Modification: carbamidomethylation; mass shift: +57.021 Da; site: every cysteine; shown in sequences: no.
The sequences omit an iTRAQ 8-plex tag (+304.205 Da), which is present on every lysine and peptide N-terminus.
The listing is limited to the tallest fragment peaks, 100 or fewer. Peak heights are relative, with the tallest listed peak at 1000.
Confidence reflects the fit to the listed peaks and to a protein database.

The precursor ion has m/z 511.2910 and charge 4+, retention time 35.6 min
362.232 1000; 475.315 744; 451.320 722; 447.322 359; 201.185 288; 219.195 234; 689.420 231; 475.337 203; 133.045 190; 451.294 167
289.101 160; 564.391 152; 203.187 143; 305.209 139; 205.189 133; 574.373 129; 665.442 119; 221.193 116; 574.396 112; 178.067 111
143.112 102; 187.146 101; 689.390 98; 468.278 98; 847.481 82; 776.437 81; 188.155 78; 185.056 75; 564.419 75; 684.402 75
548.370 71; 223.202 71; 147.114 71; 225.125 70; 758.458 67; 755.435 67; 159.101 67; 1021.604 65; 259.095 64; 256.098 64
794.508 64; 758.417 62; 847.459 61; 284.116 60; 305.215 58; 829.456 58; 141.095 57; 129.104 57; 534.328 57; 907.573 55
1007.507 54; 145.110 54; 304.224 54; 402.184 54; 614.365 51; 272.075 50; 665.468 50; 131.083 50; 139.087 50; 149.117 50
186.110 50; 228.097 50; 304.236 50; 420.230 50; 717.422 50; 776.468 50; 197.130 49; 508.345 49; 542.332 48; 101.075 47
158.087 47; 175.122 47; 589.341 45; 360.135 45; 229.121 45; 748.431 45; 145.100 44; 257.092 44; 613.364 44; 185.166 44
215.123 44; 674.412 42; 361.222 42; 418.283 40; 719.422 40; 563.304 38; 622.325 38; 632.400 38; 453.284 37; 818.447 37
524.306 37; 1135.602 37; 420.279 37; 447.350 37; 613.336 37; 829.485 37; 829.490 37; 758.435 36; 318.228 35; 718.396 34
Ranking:
* GLVDSACQLETLK	almost certain
Mods: only the fixed ones
Molecular formula: C74[13C]14H152N22[15N]2O28S
Calculated mass: 2041.1339 Da
Cleavages seen: 12 of 12
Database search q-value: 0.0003
Protein: Ribonuclease inhibitor (RNH1, A0ABI7W5Q9)
Location: 231-243
Species: Felis catus
Precursor neutral mass: 2041.135 Da
Order taken from the database: none
Identified fragments: 451.320 (y1) | 564.391 (y2) | 665.442 (y3) | 794.508 (y4) | 907.573 (y5) | 362.232 (b1) | 475.315 (b2) | 574.396 (b3) | 689.420 (b4) | 776.437 (b5) | 847.481 (b6) | 1007.507 (b7) | 776.468 (y4-H2O) | 589.341 (y7-H2O 2+) | 758.435 (b5-H2O) | 829.485 (b6-H2O) | 447.322 (a2) | 360.135 (int ACQ) | 305.209 (tag ion)

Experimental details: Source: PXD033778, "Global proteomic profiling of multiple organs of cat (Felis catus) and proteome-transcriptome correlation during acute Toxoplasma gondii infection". Material from Felis catus was analysed. The sample: time: 7 days post-infection. Cleavage enzyme: trypsin. Instrument for these spectra: TripleTOF 5600.